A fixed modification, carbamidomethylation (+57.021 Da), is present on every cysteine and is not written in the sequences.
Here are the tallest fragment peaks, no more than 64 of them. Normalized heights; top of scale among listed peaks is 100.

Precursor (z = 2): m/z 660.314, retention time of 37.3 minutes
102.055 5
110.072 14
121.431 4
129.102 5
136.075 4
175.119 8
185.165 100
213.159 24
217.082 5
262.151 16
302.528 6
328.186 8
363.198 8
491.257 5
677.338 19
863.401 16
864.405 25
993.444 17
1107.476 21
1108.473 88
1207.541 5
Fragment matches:
| m/z | ion |
|---|---|
| 175.119 | y1 |
| 262.151 | y2 |
| 363.198 | y3 |
| 491.257 | y4 |
| 677.338 | y5 |
| 863.401 | y7 |
| 1107.476 | y9 |
| 213.159 | b2 |
| 328.186 | b3 |
| 185.165 | a2 |
| 102.055 | imm E |
Top hit: LVDEGEWQTSR, 99%
Modified residues: none
Monoisotopic mass: 1318.6153 Da
Explained intensity: 57%
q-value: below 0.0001
Residues the ladder does not order: L1-V2, G5-E6

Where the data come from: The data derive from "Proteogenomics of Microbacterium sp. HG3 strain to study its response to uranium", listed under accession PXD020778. Biological source: Microbacterium sp. Recorded for this sample: strain: HG3. Digested with trypsin. Acquisition was done on Q Exactive HF.